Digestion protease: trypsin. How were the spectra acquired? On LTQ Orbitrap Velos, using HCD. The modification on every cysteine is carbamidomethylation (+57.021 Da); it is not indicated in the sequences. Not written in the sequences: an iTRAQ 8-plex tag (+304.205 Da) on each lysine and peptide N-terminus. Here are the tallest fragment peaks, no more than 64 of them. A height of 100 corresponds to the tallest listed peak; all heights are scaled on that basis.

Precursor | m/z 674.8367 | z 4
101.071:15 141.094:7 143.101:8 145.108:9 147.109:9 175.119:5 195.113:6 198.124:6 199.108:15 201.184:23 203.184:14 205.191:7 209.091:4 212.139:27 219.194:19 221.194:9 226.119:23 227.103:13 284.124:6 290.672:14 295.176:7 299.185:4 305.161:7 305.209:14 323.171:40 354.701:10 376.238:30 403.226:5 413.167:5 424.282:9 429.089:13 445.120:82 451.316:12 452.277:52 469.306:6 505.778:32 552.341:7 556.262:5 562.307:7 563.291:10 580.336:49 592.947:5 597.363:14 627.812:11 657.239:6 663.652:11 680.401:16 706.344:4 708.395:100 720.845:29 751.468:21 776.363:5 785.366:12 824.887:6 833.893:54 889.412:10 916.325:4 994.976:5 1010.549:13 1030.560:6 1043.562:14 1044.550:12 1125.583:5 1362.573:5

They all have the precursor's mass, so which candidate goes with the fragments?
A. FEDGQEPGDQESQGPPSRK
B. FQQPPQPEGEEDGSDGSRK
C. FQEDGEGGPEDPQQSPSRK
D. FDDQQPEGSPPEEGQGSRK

B, FQQPPQPEGEEDGSDGSRK.

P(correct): 0.99
Fragment matches: 708.40 b3, 833.89 y13²⁺, 452.28 b1, 580.34 b2, 323.17 int. QPP, 505.78 y7²⁺, 376.24 y4²⁺, 720.85 y11²⁺, 226.12 int. QP, 751.47 y4, 680.40 a3, 199.11 int. PE-CO, 101.07 imm(Q), 305.21 tag ion, 227.10 int. PE, 1010.55 y7, 451.32 y1, 785.37 y12²⁺, 663.65 y16³⁺, 627.81 y9²⁺, 563.29 y8²⁺, 889.41 y14-NH3²⁺, 424.28 a1, 552.34 a2, 1030.56 b6, 824.89 y13-H2O²⁺, 657.24 int. PEGEED, 198.12 int. QP-CO, 195.11 int. PP, 284.12 int. PEG, 994.98 y16²⁺, 1125.58 y8, 556.26 y13³⁺, 776.36 y12-H2O²⁺, 413.17 int. PEGE, 209.09 int. PE-H2O, 706.34 y17³⁺